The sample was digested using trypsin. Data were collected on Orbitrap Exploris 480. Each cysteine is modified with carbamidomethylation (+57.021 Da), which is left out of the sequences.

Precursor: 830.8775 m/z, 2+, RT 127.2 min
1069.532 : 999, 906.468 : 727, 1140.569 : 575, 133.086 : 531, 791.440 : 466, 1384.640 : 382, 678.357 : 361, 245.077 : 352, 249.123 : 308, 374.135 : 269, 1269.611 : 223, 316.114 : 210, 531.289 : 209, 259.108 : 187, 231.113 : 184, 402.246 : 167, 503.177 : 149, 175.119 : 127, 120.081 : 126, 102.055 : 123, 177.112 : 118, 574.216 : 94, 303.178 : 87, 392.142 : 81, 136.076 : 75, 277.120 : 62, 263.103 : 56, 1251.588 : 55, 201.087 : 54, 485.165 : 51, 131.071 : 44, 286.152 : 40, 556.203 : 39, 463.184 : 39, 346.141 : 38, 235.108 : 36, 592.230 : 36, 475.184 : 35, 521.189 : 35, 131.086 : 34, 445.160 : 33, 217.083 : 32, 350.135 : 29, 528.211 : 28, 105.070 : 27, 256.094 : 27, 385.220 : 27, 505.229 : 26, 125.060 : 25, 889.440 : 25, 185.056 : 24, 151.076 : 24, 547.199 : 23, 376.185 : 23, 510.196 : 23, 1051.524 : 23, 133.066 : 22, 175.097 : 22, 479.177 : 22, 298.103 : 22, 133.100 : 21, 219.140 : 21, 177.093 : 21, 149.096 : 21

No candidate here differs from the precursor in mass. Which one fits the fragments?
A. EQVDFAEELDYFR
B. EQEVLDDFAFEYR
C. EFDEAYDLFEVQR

C; EFDEAYDLFEVQR. In terms of matched b and y ions, the counts are 1 for A, 1 for B and 15 for C.

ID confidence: confident
Fragment matches: y1 175.119, y2 303.178, y3 402.246, y4 531.289, y5 678.357, y6 791.440, y7 906.468, y8 1069.532, y9 1140.569, y10 1269.611, y11 1384.640, b2 277.120, b3 392.142, b4 521.189, b5 592.230, y2-NH3 286.152, y3-NH3 385.220, y7-NH3 889.440, y8-H2O 1051.524, b2-H2O 259.108, b3-H2O 374.135, b4-H2O 503.177, b5-H2O 574.216, a1 102.055, a2 249.123, EA internal 201.087, DE-CO internal 217.083, AY internal 235.108, DE internal 245.077, FD internal 263.103, DEA-H2O internal 298.103, DEA internal 316.114, AYD internal 350.135, DLF internal 376.185, FDEA internal 463.184, DEAY internal 479.177, DLFE internal 505.229, immonium F 120.081, immonium Y 136.076